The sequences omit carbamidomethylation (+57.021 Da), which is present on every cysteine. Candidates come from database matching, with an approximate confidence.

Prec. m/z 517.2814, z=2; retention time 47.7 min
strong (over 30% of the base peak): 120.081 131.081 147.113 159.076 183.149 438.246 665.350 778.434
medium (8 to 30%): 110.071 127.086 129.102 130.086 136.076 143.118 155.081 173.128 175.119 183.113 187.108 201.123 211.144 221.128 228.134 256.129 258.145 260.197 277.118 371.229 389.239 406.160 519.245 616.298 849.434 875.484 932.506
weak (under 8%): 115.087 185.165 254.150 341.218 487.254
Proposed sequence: TGPLFEELK 99%
Mods: none | Elemental formula: C48H76N10O15 | Monoisotopic mass: 1032.5492 Da | Explained intensity: 79% | Backbone bonds with an ion: 7 of 8 | Measured neutral mass: 1032.548 Da
Identified fragments:
* 120.081 = imm(F)
* 127.086 = internal-GP-CO
* 129.102 = y_1-H2O
* 130.086 = y_1-NH3
* 131.081 = a_2
* 147.113 = y_1
* 155.081 = internal-GP
* 159.076 = b_2
* 183.149 = internal-PL-CO
* 211.144 = internal-PL
* 228.134 = a_3
* 256.129 = b_3
* 260.197 = y_2
* 277.118 = internal-FE
* 371.229 = y_3-H2O
* 389.239 = y_3
* 406.160 = internal-FEE
* 438.246 = y_7^2
* 487.254 = internal-PLFE
* 519.245 = internal-LFEE
* 616.298 = internal-PLFEE
* 665.350 = y_5
* 778.434 = y_6
* 875.484 = y_7
* 932.506 = y_8

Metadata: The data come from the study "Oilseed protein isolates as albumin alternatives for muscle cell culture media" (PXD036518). Digestion enzyme: trypsin. Fragmentation by HCD; spectra measured on Orbitrap Exploris 480.